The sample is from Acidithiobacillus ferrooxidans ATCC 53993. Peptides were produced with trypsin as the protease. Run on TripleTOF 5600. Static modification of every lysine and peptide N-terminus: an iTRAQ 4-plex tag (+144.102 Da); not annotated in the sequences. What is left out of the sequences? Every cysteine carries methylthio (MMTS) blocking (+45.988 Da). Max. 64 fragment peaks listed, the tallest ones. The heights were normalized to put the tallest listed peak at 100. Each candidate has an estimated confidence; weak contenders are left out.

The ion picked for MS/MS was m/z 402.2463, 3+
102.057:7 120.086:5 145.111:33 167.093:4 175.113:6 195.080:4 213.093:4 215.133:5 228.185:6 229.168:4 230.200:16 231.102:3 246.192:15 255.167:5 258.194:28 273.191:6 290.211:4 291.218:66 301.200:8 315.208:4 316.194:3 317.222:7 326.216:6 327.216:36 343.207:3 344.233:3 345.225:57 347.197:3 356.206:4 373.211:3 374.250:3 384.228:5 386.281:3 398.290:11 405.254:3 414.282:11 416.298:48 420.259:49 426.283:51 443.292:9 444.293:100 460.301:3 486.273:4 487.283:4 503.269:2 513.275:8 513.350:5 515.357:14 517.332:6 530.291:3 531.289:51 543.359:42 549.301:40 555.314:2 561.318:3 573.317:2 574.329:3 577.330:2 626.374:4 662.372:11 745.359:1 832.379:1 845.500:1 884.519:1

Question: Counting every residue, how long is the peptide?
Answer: 8 amino acid residues.

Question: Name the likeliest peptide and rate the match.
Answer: ISVVIEEK
Estimated confidence: near certain

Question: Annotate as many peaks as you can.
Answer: a1 at 230.200, b1 at 258.194, y1 at 291.218, b2-H2O at 327.216, b2 at 345.225, a3 at 416.298, y2 at 420.259, b3-H2O at 426.283, b3 at 444.293, y3-H2O at 531.289, b4 at 543.359, y3 at 549.301, y4 at 662.372

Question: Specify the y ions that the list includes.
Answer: y1, y2, y3 and y4.

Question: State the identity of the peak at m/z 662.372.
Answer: m/z 662.372: y4, the last 4 residues (IEEK), charge 1+.

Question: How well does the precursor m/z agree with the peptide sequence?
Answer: The error is -12.2 ppm relative to the theoretical m/z of 402.2512.